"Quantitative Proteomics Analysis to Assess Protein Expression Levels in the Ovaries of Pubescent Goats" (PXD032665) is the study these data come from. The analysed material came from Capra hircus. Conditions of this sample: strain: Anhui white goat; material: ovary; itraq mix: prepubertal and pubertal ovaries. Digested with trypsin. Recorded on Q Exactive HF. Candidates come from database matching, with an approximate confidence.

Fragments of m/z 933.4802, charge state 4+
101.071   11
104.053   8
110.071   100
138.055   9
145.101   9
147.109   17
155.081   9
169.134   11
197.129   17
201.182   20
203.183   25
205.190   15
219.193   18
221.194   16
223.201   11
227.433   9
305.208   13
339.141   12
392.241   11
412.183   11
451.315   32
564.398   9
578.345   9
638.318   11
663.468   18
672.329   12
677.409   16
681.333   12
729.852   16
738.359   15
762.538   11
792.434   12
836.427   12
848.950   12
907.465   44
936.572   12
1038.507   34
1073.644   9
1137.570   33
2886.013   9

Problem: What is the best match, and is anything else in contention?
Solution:
- [iTRAQ8plex]-SSVVDDMVHSNPVLYSPGEQPDHC[Propionamide]VVIK[iTRAQ8plex] 90%

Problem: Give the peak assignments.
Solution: imm Q (101.071); imm M (104.053); imm H (110.071); int PG (155.081); int PV-CO (169.134); int PV (197.129); int HSN (339.141); b1+ (392.241); int PGEQ (412.183); y1+ (451.315); y2+ (564.398); b3+ (578.345); y3+ (663.468); b10-H2O++ (672.329); b4+ (677.409); b10++ (681.333); b11-NH3++ (729.852); b11++ (738.359); y4+ (762.538); b5+ (792.434); b13++ (836.427); y12++ (848.950); b6+ (907.465); y5+ (936.572); b7+ (1038.507); y6+ (1073.644); b8+ (1137.570)

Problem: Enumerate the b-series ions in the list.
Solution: b1, b3, b4, b5, b6, b7, b8, b10, b11 and b13.

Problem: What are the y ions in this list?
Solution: y1, y2, y3, y4, y5, y6 and y12.

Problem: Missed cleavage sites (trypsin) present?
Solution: Zero missed sites.

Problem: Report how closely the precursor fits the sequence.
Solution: Compared with the calculated m/z (933.4812), the error amounts to -1.0 ppm.